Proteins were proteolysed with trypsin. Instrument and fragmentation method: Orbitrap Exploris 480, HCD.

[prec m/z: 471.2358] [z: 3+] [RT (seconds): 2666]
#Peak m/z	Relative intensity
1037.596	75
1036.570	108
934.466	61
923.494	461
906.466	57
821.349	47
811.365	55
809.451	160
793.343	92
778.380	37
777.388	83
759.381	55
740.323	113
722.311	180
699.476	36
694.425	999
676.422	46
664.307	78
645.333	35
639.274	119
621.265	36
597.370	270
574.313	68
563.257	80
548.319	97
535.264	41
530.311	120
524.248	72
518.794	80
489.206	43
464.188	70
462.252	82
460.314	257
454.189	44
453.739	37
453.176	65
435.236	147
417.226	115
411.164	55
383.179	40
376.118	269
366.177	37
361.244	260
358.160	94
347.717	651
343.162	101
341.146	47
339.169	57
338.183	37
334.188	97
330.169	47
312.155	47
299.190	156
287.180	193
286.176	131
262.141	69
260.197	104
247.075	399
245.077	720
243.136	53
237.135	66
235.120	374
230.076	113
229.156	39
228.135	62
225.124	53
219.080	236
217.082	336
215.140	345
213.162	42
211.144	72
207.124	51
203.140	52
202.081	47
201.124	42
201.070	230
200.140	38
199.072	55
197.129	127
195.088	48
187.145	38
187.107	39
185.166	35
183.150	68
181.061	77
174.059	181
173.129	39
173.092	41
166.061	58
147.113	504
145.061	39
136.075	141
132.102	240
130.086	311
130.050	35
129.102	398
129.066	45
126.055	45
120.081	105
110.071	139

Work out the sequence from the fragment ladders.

Precursor neutral mass is 1410.686 Da (m/z 471.2358, charge state 3+).

y ions read from the C-terminal end; the starting point is water plus a proton (19.018):
y1 147.113: +128.095 = K
y2 260.197: +113.084 = L/I
y3 361.244: +101.047 = T
y4 460.314: +99.070 = V
y5 597.370: +137.056 = H
y6 694.425: +97.055 = P
y7 809.451: +115.026 = D
y8 923.494: +114.043 = N
Between the last y ion and the whole peptide (MH+): 488.20 = residues not identified by this step

b series, read from the N-terminus, starting from a proton (1.007):
b2 247.075: +246.068 = maybe D + M; order not shown
b3 376.118: +129.043 = E
b4 489.206: +113.088 = L/I

The steps fix [246.068]ELNDPHVTLK, where a mass stands for residues that they leave open. L is written for L/I.

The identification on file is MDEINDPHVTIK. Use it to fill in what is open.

- MD: calculated 246.067, observed 246.068
Whole peptide: calculated 1410.681 Da, measured 1410.686.

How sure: near certain, 99%
Fragment annotation: imm. H = 110.07, y1-H2O = 129.10, y1-NH3 = 130.09, y1 = 147.11, int(VT-CO) = 173.13, int(TI-CO) = 187.15, int(TI-H2O) = 197.13, int(IN-CO) = 200.14, int(VT) = 201.12, int(ND-CO) = 202.08, int(PH-CO) = 207.12, int(TI) = 215.14, int(DE-CO) = 217.08, a2 = 219.08, int(EI-H2O) = 225.12, int(IN) = 228.14, int(ND) = 230.08, int(PH) = 235.12, int(HV) = 237.14, int(EI) = 243.14, int(DE) = 245.08, b2 = 247.08, y2 = 260.20, y5 2+ = 299.19, int(PHV) = 334.19, int(HVT) = 338.18, int(IND) = 343.16, y6 2+ = 347.72, int(DEI) = 358.16, y3 = 361.24, b3 = 376.12, int(PHVT) = 435.24, y8-NH3 2+ = 453.74, y4 = 460.31, y8 2+ = 462.25, int(NDPH) = 464.19, b4 = 489.21, y9 2+ = 518.79, int(PHVTI) = 548.32, y10-H2O 2+ = 574.31, y5 = 597.37, y6 = 694.43, y7 = 809.45, y8-NH3 = 906.47, y8 = 923.49